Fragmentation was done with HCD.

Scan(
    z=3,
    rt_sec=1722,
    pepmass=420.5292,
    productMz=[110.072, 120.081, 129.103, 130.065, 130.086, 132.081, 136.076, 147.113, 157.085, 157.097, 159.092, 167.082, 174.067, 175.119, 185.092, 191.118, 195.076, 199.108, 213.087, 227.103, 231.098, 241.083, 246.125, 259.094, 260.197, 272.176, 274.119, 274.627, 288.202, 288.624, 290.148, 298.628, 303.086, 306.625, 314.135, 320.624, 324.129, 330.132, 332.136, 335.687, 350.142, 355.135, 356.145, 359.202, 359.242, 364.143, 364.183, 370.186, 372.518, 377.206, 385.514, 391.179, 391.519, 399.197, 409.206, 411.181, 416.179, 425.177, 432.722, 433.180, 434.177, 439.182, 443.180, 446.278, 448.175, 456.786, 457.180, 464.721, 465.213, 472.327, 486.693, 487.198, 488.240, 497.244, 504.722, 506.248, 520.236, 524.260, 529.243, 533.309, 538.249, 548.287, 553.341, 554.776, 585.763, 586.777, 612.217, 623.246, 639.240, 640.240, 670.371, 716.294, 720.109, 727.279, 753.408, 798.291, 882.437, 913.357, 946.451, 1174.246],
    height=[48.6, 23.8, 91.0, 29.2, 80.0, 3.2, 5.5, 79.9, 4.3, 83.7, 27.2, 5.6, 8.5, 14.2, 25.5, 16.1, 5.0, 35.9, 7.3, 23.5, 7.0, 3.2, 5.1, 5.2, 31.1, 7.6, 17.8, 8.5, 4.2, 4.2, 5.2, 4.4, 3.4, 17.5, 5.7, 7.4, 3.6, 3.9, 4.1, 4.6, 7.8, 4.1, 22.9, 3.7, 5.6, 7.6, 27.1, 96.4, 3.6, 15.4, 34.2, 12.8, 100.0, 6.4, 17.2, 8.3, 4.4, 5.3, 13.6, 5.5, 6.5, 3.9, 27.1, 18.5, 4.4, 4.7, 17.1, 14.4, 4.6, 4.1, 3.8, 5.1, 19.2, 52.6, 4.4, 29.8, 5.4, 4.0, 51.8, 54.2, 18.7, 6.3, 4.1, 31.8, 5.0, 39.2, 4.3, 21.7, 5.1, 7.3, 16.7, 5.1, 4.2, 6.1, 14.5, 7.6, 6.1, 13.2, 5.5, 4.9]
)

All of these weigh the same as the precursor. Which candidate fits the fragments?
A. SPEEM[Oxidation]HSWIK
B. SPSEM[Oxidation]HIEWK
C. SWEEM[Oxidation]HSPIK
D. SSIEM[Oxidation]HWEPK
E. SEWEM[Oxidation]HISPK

Pick A, SPEEM[Oxidation]HSWIK.

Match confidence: 0.99
Peaks accounted for: immonium H = 110.072; y1-18 = 129.103; y1-17 = 130.086; y1 = 147.113; a2 = 157.097; immonium W = 159.092; b2-18 = 167.082; b2 = 185.092; y2 = 260.197; b3 = 314.135; y5^2 = 335.687; b6-18^2 = 355.135; internal PEE = 356.145; b6^2 = 364.143; y6-64^2 = 377.206; y9^3 = 391.519; p-64^3 = 399.197; y6^2 = 409.206; internal HSW = 411.181; b4 = 443.180; y3 = 446.278; y7-18^2 = 464.721; y7-17^2 = 465.213; y8-64^2 = 506.248; internal HSWI = 524.260; y8-18^2 = 529.243; y4 = 533.309; y8^2 = 538.249; y9-64^2 = 554.776; y9^2 = 586.777; internal PEEM[Oxidation]H = 640.240; y5 = 670.371; b6 = 727.279; y6-64 = 753.408; y7 = 946.451